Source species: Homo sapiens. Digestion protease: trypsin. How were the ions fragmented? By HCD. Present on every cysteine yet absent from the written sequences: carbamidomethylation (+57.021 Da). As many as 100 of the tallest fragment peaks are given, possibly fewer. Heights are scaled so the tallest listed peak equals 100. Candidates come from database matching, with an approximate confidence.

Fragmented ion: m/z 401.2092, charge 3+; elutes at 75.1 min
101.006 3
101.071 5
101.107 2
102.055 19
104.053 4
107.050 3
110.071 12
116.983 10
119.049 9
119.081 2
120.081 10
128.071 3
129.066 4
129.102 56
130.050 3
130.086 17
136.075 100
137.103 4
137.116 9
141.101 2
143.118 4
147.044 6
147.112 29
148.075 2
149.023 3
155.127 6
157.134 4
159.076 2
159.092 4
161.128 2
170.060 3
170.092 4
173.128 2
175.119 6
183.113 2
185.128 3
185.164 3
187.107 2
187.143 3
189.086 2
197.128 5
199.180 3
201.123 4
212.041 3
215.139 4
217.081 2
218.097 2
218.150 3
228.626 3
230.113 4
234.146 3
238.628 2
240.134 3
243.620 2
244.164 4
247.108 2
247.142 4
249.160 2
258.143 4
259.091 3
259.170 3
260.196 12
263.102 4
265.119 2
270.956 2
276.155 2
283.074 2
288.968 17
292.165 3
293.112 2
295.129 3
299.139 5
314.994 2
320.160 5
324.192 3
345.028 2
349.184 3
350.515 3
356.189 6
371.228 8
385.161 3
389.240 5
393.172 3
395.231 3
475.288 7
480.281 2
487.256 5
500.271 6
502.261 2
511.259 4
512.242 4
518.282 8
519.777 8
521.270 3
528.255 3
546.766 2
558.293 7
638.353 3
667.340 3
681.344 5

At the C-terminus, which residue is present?
Lysine, K.

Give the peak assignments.
- 101.071: Q immonium
- 101.107: K immonium
- 102.055: E immonium
- 129.102: y1-H2O
- 130.086: y1-NH3
- 136.075: Y immonium
- 147.112: y1
- 260.196: y2
- 292.165: b2
- 371.228: y3-H2O
- 389.240: y3
- 500.271: y4-H2O
- 511.259: y8-NH3^2
- 518.282: y4
- 519.777: y8^2
- 521.270: b4
- 528.255: b8^2
- 681.344: y5

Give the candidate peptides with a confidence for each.
YKTQYEELK (near certain)

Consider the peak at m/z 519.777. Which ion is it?
m/z 519.777 is labelled y8^2, which refers to the last 8 residues (KTQYEELK), charge 2+.